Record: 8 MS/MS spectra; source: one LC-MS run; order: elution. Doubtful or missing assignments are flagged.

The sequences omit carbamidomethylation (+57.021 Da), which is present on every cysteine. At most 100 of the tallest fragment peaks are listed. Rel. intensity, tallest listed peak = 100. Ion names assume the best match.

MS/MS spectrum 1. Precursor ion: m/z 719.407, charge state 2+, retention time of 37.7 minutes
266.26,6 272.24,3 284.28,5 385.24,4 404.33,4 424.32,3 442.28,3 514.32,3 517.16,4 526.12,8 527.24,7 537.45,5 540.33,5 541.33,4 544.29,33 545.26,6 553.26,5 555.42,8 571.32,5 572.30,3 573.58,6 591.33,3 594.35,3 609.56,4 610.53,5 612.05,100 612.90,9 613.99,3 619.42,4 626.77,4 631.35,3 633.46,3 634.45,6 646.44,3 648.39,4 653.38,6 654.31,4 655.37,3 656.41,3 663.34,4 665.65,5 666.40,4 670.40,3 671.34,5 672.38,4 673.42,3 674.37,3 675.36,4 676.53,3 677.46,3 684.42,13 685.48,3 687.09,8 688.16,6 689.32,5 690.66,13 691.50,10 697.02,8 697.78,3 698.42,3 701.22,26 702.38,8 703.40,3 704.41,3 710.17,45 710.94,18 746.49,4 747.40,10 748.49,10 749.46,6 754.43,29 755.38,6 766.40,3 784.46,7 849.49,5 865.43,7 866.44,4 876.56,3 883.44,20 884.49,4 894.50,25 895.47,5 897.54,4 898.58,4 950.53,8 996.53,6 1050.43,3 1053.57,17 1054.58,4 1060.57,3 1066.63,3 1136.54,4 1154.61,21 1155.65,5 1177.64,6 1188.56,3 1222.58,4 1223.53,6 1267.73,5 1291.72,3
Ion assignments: 266.26: b2-H2O+ | 284.28: b2+ | 385.24: b3+ | 424.32: b4-H2O+ | 442.28: b4+ | 544.29: y5+ | 545.26: y5+ M+1 | 555.42: b5+ | 684.42: b6+ | 685.48: b6+ M+1 | 710.17: p-H2O++ | 754.43: y7+ | 755.38: y7+ M+1 | 865.43: y8-H2O+ | 876.56: b8-H2O+ | 883.44: y8+ | 884.49: y8+ M+1 | 894.50: b8+ | 895.47: b8+ M+1 | 996.53: y9+ | 1053.57: y10+ | 1054.58: y10+ M+1 | 1154.61: y11+ | 1155.65: y11+ M+1 | 1177.64: b11+ | 1267.73: y12+ | 1291.72: b12+
Candidate sequences: {"(+42.01)-KITGIEPLPGENK": "85%", "other": "15%"}
Order not fixed by the main ion series: P7-L8, P9-E11

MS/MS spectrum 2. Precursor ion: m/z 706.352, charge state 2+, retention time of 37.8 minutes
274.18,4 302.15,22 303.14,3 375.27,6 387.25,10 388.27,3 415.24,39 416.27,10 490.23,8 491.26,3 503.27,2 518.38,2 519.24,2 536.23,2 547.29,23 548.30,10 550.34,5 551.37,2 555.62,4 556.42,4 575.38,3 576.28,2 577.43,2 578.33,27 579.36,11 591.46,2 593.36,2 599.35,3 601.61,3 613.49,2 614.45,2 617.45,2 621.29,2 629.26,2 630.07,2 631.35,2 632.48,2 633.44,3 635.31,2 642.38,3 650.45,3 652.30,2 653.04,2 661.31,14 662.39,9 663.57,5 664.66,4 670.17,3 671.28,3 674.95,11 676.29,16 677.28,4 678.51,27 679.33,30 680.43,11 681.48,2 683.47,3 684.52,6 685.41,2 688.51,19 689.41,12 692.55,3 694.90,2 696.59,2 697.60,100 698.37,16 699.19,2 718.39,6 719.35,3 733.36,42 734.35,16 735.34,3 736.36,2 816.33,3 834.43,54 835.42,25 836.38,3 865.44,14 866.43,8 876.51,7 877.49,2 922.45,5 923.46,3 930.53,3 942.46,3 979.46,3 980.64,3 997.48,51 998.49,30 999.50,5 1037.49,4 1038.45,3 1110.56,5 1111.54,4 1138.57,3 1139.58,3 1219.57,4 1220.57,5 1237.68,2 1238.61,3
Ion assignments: 302.15: b3+ | 375.27: y3+ | 387.25: a4+ | 415.24: b4+ | 416.27: b4+ M+1 | 490.23: y4+ | 491.26: y4+ M+1 | 547.29: y5+ | 548.30: y5+ M+1 | 550.34: a5+ | 578.33: b5+ | 579.36: b5+ M+1 | 661.31: b6-H2O+ | 676.29: y6+ | 677.28: y6+ M+1 | 679.33: b6+ | 680.43: b6+ M+1 | 697.60: p-H2O++ | 718.39: b7-H2O+ | 719.35: b7-H2O+ M+1 | 733.36: y7+ | 734.35: y7+ M+1 | 816.33: y8-H2O+ | 834.43: y8+ | 835.42: y8+ M+1 | 865.44: b8+ | 866.43: b8+ M+1 | 922.45: b9+ | 923.46: b9+ M+1 | 979.46: y9-H2O+ | 980.64: y9-H2O+ M+1 | 997.48: y9+ | 998.49: y9+ M+1 | 1037.49: b10+ | 1138.57: b11+ | 1139.58: b11+ M+1 | 1219.57: b12-H2O+ | 1237.68: b12+
Candidate sequences: {"(+26.02)-AGFLYTGEGDTVR": "90%"}
Order not fixed by the main ion series: A1-F3

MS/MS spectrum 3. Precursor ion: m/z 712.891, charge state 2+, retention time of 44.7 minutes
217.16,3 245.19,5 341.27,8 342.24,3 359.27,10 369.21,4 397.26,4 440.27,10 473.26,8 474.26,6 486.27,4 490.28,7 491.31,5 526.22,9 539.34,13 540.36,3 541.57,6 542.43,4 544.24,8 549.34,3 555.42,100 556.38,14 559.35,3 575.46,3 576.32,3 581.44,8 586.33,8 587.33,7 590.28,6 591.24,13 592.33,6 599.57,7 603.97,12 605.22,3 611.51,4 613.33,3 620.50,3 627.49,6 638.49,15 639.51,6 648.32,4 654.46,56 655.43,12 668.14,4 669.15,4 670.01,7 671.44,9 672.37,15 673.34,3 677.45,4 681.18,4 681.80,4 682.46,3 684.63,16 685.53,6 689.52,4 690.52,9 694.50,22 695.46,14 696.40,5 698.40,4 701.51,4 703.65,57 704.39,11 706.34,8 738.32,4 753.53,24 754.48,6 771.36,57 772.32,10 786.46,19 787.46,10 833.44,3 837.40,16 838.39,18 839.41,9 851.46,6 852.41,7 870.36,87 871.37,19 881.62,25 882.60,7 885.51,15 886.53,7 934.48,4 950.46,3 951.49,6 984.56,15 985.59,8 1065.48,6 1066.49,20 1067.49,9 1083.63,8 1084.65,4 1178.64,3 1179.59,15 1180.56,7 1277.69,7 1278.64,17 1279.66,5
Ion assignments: 217.16: a2+ | 245.19: b2+ | 341.27: y3-H2O+ | 359.27: y3+ | 440.27: y4-H2O+ | 526.22: b5-H2O+ | 544.24: b5+ | 555.42: y5+ | 556.38: y5+ M+1 | 648.32: y12++ | 654.46: y6+ | 655.43: y6+ M+1 | 672.37: b6+ | 673.34: b6+ M+1 | 703.65: p-H2O++ | 753.53: y7+ | 754.48: y7+ M+1 | 771.36: b7+ | 772.32: b7+ M+1 | 852.41: b8-H2O+ | 870.36: b8+ | 871.37: b8+ M+1 | 881.62: y8+ | 882.60: y8+ M+1 | 950.46: b9-NH3+ | 1066.49: b10+ | 1067.49: b10+ M+1 | 1179.59: b11+ | 1180.56: b11+ M+1 | 1277.69: y12-H2O+ | 1278.64: b12+ | 1279.66: b12+ M+1
Candidate sequences: {"EDTS(-18.01)EQVVPVLVK": "35%", "EDT(-18.01)SEQVVPVLVK": "35%", "ED(-18.01)TSEQVVPVLVK": "10%", "EDTSE(-18.01)QVVPVLVK": "5%"}
The doubt is over which residue is modified.

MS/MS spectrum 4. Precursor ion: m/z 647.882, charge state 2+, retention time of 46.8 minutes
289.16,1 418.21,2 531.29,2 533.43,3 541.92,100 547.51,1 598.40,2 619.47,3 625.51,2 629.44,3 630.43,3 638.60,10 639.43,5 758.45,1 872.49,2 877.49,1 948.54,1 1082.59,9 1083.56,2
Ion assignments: 289.16: y2+ | 418.21: y3+ | 531.29: y4+ | 638.60: p-H2O++ | 758.45: y6+ | 872.49: y7+ | 877.49: b8+
Candidate sequences: {"LPVLNNLLENR": "75%", "LVPLNNLLENR": "10%"}
These differ by one swap of neighbours.

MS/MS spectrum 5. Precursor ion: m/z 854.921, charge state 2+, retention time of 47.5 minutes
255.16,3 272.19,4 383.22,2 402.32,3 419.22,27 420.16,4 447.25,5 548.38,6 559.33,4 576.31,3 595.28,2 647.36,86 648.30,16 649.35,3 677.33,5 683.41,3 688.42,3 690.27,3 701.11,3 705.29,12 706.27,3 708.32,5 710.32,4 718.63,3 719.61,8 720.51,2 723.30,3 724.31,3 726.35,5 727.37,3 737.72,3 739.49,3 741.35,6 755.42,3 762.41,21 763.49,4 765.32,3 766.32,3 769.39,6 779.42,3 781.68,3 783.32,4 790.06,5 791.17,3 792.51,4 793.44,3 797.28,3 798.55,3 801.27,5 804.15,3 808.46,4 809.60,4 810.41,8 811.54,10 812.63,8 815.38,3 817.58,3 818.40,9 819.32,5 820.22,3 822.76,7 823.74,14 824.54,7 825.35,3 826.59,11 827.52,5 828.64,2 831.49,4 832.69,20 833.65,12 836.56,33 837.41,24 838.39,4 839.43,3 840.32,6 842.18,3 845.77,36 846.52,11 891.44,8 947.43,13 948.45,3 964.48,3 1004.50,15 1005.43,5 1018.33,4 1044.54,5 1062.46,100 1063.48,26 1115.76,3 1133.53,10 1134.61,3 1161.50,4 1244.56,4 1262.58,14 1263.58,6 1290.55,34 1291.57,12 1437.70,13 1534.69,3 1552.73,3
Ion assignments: 255.16: y2-NH3+ | 272.19: y2+ | 419.22: y3+ or a3+ | 447.25: b3+ | 559.33: b4-NH3+ | 576.31: b4+ | 647.36: y5+ | 648.30: y5+ M+1 | 677.33: a5+ | 688.42: b5-NH3+ | 705.29: b5+ | 706.27: b5+ M+1 | 762.41: y6+ | 763.49: y6+ M+1 | 783.32: y12++ | 801.27: b6-NH3+ | 818.40: b6+ | 819.32: b6+ M+1 | 845.77: p-H2O++ | 891.44: y7+ | 947.43: b7+ | 948.45: b7+ M+1 | 1004.50: y8+ | 1005.43: y8+ M+1 | 1044.54: b8-H2O+ | 1062.46: b8+ | 1063.48: b8+ M+1 | 1133.53: y9+ | 1134.61: y9+ M+1 | 1161.50: b9+ | 1244.56: y10-H2O+ | 1262.58: y10+ | 1263.58: y10+ M+1 | 1290.55: b10+ | 1291.57: b10+ M+1 | 1437.70: b11+ | 1534.69: b12+
Candidate sequences: {"(+42.01)-TFREEIEDVEFPR": "85%", "other": "15%"}
Order not fixed by the main ion series: F2-R3

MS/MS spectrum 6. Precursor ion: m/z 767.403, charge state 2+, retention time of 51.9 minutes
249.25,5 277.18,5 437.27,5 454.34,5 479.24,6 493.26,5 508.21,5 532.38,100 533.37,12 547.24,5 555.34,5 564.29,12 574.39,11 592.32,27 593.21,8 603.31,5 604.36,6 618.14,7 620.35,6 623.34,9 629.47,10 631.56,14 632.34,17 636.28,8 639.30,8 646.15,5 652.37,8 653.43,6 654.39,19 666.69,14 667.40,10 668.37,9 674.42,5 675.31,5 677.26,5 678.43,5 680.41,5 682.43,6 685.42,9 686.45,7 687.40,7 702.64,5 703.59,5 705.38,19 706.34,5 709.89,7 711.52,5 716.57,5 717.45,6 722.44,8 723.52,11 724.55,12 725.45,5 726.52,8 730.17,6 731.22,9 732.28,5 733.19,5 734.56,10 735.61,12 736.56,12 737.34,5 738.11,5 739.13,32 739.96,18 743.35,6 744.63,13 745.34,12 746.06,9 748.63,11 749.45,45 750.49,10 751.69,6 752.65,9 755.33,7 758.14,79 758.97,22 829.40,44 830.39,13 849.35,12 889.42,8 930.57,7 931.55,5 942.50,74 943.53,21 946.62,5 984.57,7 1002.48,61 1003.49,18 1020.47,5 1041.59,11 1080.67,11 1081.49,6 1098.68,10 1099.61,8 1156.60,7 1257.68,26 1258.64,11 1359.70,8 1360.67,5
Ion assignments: 249.25: a2+ | 277.18: b2+ | 493.26: b4+ | 532.38: y4+ | 533.37: y4+ M+1 | 564.29: a5+ | 574.39: b5-H2O+ | 592.32: b5+ | 593.21: b5+ M+1 | 629.47: y11++ | 705.38: b6+ | 706.34: b6+ M+1 | 758.14: p-H2O++ | 829.40: y7+ | 830.39: y7+ M+1 | 942.50: y8+ | 943.53: y8+ M+1 | 1002.48: b9+ | 1003.49: b9+ M+1 | 1041.59: y9+ | 1156.60: y10+ | 1257.68: y11+ | 1258.64: y11+ M+1 | 1359.70: b12+ | 1360.67: b12+ M+1
Candidate sequences: {"YITDVID(-18.01)AEPFIR": "85%", "YITDVIDAE(-18.01)PFIR": "5%"}
The doubt is over which residue is modified.
Order not fixed by the main ion series: Y1-I2, D7-E9, P10-I12

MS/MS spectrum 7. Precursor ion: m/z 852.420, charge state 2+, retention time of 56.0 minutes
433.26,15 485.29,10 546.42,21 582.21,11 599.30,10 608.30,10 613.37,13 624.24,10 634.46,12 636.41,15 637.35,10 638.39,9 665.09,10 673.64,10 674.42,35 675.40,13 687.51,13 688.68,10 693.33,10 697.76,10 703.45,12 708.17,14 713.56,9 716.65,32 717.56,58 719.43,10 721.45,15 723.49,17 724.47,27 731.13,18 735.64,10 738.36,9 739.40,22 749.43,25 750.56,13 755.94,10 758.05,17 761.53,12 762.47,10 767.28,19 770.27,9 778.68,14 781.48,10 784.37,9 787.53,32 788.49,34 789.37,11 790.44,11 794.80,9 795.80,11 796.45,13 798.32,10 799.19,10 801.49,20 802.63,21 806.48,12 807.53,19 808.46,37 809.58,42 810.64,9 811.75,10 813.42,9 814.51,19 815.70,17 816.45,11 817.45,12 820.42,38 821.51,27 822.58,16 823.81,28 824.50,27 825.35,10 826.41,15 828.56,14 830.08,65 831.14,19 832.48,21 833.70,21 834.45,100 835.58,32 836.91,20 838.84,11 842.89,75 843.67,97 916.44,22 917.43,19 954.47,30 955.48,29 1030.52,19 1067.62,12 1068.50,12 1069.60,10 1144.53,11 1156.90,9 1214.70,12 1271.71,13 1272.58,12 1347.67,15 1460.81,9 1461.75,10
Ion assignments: 433.26: y3+ | 546.42: y4+ | 674.42: y5+ | 675.40: b5+ | 758.05: y12++ | 787.53: y6+ | 788.49: b6+ | 789.37: b6+ M+1 | 843.67: p-H2O++ | 1030.52: b8+ | 1271.71: b10+ | 1272.58: b10+ M+1
Candidate sequences: {"(+42.01)-M(+15.99)ELQDLELQLEER": "90%"}
Order not fixed by the main ion series: E2-D5, E11-R13

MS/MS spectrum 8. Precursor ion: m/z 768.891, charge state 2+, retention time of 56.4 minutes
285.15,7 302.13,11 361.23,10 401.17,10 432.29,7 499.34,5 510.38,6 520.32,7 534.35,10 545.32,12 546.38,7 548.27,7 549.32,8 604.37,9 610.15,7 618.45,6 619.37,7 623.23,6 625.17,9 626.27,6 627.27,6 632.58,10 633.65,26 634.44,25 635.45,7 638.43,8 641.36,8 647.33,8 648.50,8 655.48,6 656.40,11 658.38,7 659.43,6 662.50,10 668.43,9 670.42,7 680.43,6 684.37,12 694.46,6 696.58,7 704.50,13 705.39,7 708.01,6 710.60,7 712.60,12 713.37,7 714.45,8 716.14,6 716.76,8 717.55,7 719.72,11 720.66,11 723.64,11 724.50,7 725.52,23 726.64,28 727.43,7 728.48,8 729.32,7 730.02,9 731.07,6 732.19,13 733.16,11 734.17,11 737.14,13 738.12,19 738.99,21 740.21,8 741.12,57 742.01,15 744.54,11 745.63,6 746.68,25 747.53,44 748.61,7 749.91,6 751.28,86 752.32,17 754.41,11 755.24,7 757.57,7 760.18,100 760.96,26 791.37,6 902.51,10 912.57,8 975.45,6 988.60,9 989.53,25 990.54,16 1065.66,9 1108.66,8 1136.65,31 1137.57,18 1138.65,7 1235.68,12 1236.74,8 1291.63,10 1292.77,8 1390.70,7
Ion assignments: 302.13: b2+ | 361.23: y3+ | 401.17: b3+ | 432.29: y4+ | 520.32: a4+ | 545.32: y5+ | 548.27: b4+ | 641.36: y6-NH3+ | 658.38: y6+ | 760.18: p-H2O++ | 902.51: y8+ | 975.45: b8-NH3+ | 989.53: y9+ | 990.54: y9+ M+1 | 1136.65: y10+ | 1137.57: y10+ M+1 | 1235.68: y11+ | 1236.74: y11+ M+1 | 1291.63: b11+ | 1292.77: b11+ M+1 | 1390.70: b12+
Candidate sequences: {"WDVFSEN(+0.98)LLADVK": "90%"}
Order not fixed by the main ion series: W1-D2, E6-N7

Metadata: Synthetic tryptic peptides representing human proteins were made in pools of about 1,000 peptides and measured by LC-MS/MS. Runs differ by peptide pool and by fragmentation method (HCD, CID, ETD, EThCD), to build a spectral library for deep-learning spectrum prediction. Recorded for this sample: run type: standard; material: synthetic tryptic peptide pool. Which instrument and fragmentation? Orbitrap Fusion ETD and CID. Fragment m/z values are accurate only to about 0.5. No biological sample was used; the peptides were synthesised.